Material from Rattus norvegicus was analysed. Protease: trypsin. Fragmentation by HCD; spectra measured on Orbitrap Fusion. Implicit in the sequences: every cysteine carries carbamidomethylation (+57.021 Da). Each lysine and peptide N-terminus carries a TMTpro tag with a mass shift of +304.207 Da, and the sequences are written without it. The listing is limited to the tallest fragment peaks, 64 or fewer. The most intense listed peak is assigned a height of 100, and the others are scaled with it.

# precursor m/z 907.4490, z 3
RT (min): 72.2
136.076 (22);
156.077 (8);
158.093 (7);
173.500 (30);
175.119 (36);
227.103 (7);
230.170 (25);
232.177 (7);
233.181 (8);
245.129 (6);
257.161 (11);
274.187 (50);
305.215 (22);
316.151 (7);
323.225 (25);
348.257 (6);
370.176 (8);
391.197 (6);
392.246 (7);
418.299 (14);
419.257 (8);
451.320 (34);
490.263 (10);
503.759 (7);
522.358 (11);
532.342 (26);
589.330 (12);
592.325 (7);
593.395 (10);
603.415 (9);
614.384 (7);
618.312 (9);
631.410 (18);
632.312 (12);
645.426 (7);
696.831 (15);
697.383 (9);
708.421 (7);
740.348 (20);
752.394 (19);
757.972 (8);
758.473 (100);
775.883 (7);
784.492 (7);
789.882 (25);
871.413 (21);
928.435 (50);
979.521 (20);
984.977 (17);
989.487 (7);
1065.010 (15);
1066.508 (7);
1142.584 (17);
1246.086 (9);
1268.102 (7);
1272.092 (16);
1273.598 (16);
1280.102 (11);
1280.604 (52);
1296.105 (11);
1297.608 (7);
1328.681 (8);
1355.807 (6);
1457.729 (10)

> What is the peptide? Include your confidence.
SAEREEQEESVYNLYVSEVR (secure, 99%)

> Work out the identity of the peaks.
imm. Y 136.076, y1-17 158.093, y1 175.119, y2-17 257.161, y2 274.187, cleaved tag 305.215, internal ESV 316.151, internal YNL 391.197, b1 392.246, y4 490.263, b6^2 503.759, y5 589.330, b3 592.325, b8^2 632.312, b9^2 696.831, b10^2 740.348, y6 752.394, b11^2 789.882, b12^2 871.413, b13^2 928.435, y8 979.521, b14^2 984.977, b6-17 989.487, y17^2 1065.010, b15^2 1066.508, y9 1142.584, y11 1328.681, y12 1457.729

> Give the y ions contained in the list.
y1, y2, y4, y5, y6, y8, y9, y11, y12 and y17.

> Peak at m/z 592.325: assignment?
The peak at m/z 592.325 is b3: the first 3 residues (SAE), charge 1+.

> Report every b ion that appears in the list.
b1, b3, b6, b8, b9, b10, b11, b12, b13, b14 and b15.

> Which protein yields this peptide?
Dystonin (Dst, A0A8I5ZQD4), residues 1231 to 1250.